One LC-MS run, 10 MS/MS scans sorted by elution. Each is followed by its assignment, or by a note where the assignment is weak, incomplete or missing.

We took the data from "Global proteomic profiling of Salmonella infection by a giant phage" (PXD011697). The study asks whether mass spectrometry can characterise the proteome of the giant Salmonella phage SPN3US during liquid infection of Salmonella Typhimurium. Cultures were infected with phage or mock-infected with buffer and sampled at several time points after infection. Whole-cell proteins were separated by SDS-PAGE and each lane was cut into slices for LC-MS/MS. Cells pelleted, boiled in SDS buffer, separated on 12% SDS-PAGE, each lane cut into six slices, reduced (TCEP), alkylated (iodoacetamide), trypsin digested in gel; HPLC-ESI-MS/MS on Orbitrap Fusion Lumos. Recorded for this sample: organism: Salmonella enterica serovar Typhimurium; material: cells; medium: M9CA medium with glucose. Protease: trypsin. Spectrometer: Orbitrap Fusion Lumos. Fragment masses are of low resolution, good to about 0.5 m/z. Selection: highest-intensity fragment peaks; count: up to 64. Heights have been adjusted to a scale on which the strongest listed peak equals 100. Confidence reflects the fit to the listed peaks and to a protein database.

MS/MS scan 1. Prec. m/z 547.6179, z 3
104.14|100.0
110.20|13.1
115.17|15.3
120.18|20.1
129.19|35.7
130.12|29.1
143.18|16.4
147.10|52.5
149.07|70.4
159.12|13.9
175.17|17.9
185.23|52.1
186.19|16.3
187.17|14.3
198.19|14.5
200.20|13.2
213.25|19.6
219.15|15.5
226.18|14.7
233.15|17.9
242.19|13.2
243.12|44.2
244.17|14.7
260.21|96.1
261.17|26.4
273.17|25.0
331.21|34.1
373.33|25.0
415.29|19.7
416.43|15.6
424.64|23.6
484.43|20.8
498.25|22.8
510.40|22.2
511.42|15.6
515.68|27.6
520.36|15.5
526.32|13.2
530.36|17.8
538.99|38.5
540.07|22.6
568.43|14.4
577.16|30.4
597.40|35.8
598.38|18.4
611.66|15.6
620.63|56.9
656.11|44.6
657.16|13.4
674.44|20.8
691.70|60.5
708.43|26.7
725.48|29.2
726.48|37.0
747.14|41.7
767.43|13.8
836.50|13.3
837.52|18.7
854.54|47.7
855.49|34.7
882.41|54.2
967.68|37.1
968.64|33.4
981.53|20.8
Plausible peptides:
1. MQAASGQLQQ[Deamidated]SHLLK	medium
2. MQAASGQLQ[Deamidated]QSHLLK	very low
Positional isomers that this scan does not fully resolve.
What each peak is under the best match: 104.14 -> imm. M, 110.20 -> imm. H, 129.19 -> y1-H2O, 147.10 -> y1, 242.19 -> b2-H2O or y2-H2O, 243.12 -> b2-NH3, 260.21 -> y2 or b2, 331.21 -> b3, 373.33 -> y3, 484.43 -> y8^2, 510.40 -> y4, 577.16 -> y10^2, 597.40 -> y5, 598.38 -> y5 isotope, 620.63 -> y11^2, 656.11 -> y12^2, 674.44 -> b7, 691.70 -> y13^2 or b13^2, 708.43 -> y6-H2O, 726.48 -> y6, 836.50 -> y7-H2O, 837.52 -> y7-NH3, 854.54 -> y7, 967.68 -> y8

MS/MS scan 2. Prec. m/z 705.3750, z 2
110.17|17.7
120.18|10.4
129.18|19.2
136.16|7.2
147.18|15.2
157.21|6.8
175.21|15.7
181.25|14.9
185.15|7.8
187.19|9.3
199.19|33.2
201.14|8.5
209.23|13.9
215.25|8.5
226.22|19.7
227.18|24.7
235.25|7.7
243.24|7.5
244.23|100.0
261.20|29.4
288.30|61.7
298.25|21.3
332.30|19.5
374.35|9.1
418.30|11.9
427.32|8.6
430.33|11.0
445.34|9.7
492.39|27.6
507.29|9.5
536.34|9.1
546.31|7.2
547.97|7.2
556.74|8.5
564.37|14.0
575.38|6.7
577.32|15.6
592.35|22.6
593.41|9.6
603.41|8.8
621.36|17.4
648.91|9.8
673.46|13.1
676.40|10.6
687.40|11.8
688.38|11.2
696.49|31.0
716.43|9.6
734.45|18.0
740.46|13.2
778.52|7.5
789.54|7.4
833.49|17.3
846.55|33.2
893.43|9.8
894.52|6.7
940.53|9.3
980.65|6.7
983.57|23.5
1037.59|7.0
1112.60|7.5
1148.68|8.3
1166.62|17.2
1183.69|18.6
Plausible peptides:
1. [Acetyl]-ALAEHGIVFGEPK	fairly high
Order not shown by the fragments: none
What each peak is: 110.17 -> imm. H, 120.18 -> imm. F, 129.18 -> y1-H2O, 147.18 -> y1, 199.19 -> a2, 209.23 -> b2-H2O, 226.22 -> y2-H2O, 227.18 -> b2, 244.23 -> y2, 298.25 -> b3, 427.32 -> b4, 430.33 -> y4, 492.39 -> y9^2, 536.34 -> a5, 546.31 -> b5-H2O, 547.97 -> y10-H2O^2, 564.37 -> b5, 577.32 -> y5, 592.35 -> y11^2, 603.41 -> b6-H2O, 621.36 -> b6, 648.91 -> y12^2, 676.40 -> y6, 696.49 -> p-H2O^2, 716.43 -> b7-H2O, 734.45 -> b7, 789.54 -> y7, 833.49 -> b8, 846.55 -> y8, 980.65 -> b9, 983.57 -> y9, 1037.59 -> b10, 1112.60 -> y10, 1148.68 -> b11-H2O, 1166.62 -> b11, 1183.69 -> y11

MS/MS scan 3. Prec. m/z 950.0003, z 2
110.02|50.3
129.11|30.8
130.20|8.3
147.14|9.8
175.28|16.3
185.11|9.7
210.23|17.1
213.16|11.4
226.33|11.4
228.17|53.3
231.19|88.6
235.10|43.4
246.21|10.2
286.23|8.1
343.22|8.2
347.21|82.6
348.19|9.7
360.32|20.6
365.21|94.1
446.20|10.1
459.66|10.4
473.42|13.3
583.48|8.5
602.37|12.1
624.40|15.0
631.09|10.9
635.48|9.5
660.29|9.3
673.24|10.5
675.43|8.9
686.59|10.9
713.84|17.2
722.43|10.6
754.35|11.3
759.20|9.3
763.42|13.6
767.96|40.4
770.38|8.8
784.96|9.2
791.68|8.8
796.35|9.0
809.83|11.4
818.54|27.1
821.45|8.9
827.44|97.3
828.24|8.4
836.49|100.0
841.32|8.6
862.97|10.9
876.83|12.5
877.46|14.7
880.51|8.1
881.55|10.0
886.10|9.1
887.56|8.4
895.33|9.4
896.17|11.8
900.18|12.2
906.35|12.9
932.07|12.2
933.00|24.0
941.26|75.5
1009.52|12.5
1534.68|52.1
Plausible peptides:
1. VKHPSEIVNVGDEINVK with a sodium ion in place of a proton (+21.982 Da) (unlocalised)	fairly high
What each peak is: 110.02 -> imm. H, 129.11 -> y1-H2O, 147.14 -> y1, 210.23 -> b2-H2O, 228.17 -> b2, 246.21 -> y2, 343.22 -> y3-NH3, 347.21 -> b3-H2O, 360.32 -> y3, 365.21 -> b3, 473.42 -> y4, 602.37 -> y5, 660.29 -> b6-H2O, 722.43 -> y6-NH3, 763.42 -> a7, 767.96 -> y14^2, 791.68 -> b7, 796.35 -> y7, 827.44 -> b15^2 or y15-H2O^2, 836.49 -> y15^2, 895.33 -> y8, 941.26 -> p-H2O^2, 1009.52 -> y9, 1534.68 -> y14

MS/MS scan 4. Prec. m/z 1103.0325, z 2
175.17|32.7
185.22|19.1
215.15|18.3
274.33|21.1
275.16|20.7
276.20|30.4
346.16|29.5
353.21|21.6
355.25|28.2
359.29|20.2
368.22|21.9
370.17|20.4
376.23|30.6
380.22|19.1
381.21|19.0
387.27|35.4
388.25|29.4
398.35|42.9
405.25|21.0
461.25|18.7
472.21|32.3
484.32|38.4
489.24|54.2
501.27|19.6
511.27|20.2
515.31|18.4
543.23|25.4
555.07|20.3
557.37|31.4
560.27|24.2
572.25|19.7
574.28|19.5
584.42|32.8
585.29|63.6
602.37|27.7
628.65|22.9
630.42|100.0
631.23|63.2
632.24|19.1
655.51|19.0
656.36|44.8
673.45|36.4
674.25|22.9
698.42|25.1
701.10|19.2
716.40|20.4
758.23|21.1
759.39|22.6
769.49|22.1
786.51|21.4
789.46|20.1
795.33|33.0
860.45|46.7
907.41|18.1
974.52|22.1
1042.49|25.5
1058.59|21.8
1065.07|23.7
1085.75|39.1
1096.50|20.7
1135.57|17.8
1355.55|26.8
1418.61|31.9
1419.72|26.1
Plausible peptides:
1. ITNC[Carbamidomethyl]LLAPSVTEM[Oxidation]GAPQEEK isolated at M+1	high
Order not shown by the fragments: I1-T2, N3-C4, L6-A7, P8-V10, T11-A15, P16-Q17, E19-K20
What each peak is: 215.15 -> b2, 276.20 -> y2, 387.27 -> y3-H2O, 405.25 -> y3, 461.25 -> a4, 472.21 -> b4-NH3, 489.24 -> b4, 515.31 -> y4-H2O, 574.28 -> a5, 584.42 -> b5-H2O, 585.29 -> b5-NH3, 602.37 -> b5, 630.42 -> y5, 698.42 -> b6-NH3, 769.49 -> b7-NH3, 786.51 -> b7, 1135.57 -> y10, 1418.61 -> y13, 1419.72 -> y13 isotope

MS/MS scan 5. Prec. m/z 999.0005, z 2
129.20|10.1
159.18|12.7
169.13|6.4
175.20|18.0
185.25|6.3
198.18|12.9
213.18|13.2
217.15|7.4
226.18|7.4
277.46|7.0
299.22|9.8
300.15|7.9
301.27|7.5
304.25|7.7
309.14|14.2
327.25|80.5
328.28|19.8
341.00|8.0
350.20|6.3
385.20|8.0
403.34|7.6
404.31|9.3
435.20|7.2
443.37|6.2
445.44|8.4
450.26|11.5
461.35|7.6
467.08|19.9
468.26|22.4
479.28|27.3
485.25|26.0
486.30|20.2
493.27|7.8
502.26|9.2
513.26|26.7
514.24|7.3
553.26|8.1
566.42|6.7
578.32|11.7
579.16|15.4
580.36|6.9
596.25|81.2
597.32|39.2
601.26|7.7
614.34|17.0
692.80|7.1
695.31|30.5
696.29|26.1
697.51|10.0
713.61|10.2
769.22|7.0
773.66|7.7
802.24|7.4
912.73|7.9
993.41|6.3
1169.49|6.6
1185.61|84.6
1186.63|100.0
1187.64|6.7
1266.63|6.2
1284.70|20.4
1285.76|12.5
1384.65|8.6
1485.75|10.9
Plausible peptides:
1. [Delta:H(2)C(2)]-EGNWTVVPINETEVVER	fairly high
Order not shown by the fragments: E1-G2, P8-E13
What each peak is: 159.18 -> imm. W, 175.20 -> y1, 185.25 -> a2, 213.18 -> b2, 299.22 -> a3, 304.25 -> y2, 309.14 -> b3-H2O, 327.25 -> b3, 385.20 -> y3-H2O, 403.34 -> y3, 479.28 -> y8-H2O^2, 485.25 -> a4, 502.26 -> y4, 513.26 -> b4, 514.24 -> b4 isotope, 596.25 -> b5-H2O, 597.32 -> b5-H2O isotope, 614.34 -> b5, 695.31 -> b6-H2O, 912.73 -> y16-H2O^2, 1185.61 -> y10, 1266.63 -> y11-H2O, 1284.70 -> y11, 1285.76 -> y11 isotope

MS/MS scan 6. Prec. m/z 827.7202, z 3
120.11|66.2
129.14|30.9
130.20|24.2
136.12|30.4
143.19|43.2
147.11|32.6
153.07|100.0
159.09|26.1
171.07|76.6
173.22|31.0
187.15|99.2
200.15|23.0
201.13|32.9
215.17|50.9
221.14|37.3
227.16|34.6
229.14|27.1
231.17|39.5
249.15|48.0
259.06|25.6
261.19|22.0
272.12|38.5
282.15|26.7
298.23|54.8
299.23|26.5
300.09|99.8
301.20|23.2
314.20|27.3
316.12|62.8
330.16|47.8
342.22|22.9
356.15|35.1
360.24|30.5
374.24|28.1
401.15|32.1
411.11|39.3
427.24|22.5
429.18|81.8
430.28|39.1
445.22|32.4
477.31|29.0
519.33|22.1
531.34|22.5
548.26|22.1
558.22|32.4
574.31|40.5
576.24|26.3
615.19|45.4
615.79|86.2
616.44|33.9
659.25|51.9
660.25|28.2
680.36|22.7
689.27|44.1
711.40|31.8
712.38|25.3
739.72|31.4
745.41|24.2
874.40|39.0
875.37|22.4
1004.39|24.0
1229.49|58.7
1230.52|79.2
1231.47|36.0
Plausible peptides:
1. [Acetyl]-AGEEFTIDVTFPEEYHAENLK	fairly high
Order not shown by the fragments: A1-G2, T6-V9, P12-E14, A17-E18, N19-L20
What each peak is: 120.11 -> imm. F, 136.12 -> imm. Y, 147.11 -> y1, 153.07 -> b2-H2O, 171.07 -> b2, 272.12 -> a3, 282.15 -> b3-H2O, 300.09 -> b3, 356.15 -> y6^2 or y3-H2O, 374.24 -> y3, 429.18 -> b4, 548.26 -> a5, 558.22 -> b5-H2O, 574.31 -> y5, 576.24 -> b5, 615.79 -> y10^2, 659.25 -> b6-H2O, 660.25 -> b6-H2O isotope, 689.27 -> y11^2, 711.40 -> y6, 739.72 -> b13^2 or y12^2, 874.40 -> y7, 875.37 -> y7 isotope, 1004.39 -> b9, 1229.49 -> y10

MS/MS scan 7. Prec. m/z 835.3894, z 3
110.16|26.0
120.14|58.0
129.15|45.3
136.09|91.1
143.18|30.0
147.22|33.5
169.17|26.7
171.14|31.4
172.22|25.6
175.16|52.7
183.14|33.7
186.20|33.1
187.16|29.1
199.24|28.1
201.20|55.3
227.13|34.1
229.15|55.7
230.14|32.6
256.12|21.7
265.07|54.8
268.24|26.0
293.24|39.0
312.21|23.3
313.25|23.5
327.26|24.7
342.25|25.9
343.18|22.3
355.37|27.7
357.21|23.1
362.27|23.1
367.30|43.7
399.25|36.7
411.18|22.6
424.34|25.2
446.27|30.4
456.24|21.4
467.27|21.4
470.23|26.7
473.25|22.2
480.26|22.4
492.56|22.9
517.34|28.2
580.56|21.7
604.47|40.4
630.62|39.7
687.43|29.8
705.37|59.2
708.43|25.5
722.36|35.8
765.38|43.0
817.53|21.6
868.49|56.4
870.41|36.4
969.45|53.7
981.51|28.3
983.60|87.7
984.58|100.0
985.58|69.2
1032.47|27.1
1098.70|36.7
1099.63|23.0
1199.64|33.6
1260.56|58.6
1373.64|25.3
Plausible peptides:
1. YEQDDNPLGVIGSFTYTEK[Carbamidomethyl]DR	medium
What each peak is: 120.14 -> imm. F, 136.09 -> imm. Y, 175.16 -> y1, 265.07 -> a2, 293.24 -> b2, 604.47 -> y4, 630.62 -> y10^2, 687.43 -> y11^2 or y5-H2O, 705.37 -> y5, 765.38 -> b6 or y13^2, 868.49 -> y6, 870.41 -> y15^2, 969.45 -> y7, 1032.47 -> b9, 1260.56 -> y10, 1373.64 -> y11

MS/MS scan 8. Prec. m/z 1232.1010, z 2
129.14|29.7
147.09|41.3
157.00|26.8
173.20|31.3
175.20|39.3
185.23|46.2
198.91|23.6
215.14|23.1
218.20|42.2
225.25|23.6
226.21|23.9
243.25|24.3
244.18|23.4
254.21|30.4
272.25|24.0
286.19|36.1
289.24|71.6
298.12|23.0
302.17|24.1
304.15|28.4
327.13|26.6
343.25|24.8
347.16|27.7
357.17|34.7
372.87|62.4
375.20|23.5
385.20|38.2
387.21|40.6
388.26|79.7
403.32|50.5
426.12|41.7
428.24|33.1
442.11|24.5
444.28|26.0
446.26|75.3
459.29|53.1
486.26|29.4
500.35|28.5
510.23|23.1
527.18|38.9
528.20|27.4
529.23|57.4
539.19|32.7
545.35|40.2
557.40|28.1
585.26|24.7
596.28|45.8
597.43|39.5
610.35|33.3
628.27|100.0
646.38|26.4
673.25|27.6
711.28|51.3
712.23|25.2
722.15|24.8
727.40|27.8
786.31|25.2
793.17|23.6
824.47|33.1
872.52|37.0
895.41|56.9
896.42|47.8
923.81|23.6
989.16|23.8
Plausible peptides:
1. AISDVADQQ[Deamidated]SHLSFDEFLAVAAK	low
2. AISDVADQ[Deamidated]QSHLSFDEFLAVAAK	low
Positional isomers that this scan does not fully resolve.
What each peak is under the best match: 129.14 -> y1-H2O, 147.09 -> y1, 185.23 -> b2, 218.20 -> y2, 254.21 -> b3-H2O, 272.25 -> b3, 289.24 -> y3, 387.21 -> b4, 388.26 -> y4, 459.29 -> y5, 486.26 -> b5, 557.40 -> b6

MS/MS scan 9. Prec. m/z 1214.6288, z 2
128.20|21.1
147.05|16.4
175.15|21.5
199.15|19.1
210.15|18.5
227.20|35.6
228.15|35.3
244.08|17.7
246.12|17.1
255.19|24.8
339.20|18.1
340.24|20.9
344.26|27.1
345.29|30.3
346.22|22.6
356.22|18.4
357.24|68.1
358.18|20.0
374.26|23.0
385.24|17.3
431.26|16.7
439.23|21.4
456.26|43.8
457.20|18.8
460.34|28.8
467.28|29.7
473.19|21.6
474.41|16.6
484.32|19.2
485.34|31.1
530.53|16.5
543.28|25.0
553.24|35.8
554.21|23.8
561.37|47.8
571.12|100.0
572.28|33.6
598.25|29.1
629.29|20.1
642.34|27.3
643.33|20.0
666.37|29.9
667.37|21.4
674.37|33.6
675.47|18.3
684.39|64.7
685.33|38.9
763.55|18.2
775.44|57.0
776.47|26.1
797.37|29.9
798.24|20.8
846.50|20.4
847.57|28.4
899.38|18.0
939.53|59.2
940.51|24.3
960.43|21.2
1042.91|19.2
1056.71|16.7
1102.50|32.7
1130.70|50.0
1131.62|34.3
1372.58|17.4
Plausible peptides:
1. [Carbamyl]-ANEVDLLEEELGNLATLTDVVK	medium
What each peak is: 147.05 -> y1, 246.12 -> y2, 340.24 -> b3-H2O, 345.29 -> y3, 358.18 -> b3, 439.23 -> b4-H2O, 457.20 -> b4, 460.34 -> y4, 543.28 -> y5-H2O, 561.37 -> y5, 674.37 -> y6, 675.47 -> y6 isotope, 775.44 -> y7, 776.47 -> y7 isotope, 846.50 -> y8, 1056.71 -> y10-NH3 or b9, 1130.70 -> y11, 1131.62 -> y11 isotope

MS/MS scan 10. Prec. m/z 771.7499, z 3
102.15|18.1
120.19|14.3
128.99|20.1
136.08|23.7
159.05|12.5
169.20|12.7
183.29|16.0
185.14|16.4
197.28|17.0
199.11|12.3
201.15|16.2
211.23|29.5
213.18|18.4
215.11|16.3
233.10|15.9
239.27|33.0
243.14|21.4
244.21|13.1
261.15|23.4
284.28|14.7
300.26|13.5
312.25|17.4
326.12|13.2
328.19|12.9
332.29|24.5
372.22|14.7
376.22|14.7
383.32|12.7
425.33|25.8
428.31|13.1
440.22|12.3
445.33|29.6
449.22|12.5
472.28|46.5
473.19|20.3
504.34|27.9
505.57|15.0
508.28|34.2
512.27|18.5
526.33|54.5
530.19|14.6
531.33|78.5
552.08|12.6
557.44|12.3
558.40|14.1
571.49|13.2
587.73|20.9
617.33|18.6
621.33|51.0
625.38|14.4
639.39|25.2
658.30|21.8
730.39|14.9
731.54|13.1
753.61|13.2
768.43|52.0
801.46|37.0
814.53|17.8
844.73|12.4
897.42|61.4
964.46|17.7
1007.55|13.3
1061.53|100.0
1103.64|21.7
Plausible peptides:
1. [Delta:H(2)C(2)]-VLWTLEELELPYDQILAGGK	fairly high
Order not shown by the fragments: V1-L2, L8-E9, G18-K20
What each peak is: 136.08 -> imm. Y, 159.05 -> imm. W, 211.23 -> a2, 239.27 -> b2, 243.14 -> y3-H2O, 261.15 -> y3, 332.29 -> y4, 425.33 -> b3, 428.31 -> y5-NH3, 445.33 -> y5, 508.28 -> b4-H2O, 526.33 -> b4, 531.33 -> y10^2, 558.40 -> y6, 587.73 -> y11^2, 621.33 -> b5-H2O, 639.39 -> b5, 768.43 -> b6, 801.46 -> y8, 814.53 -> b13^2, 897.42 -> b7, 964.46 -> y9, 1061.53 -> y10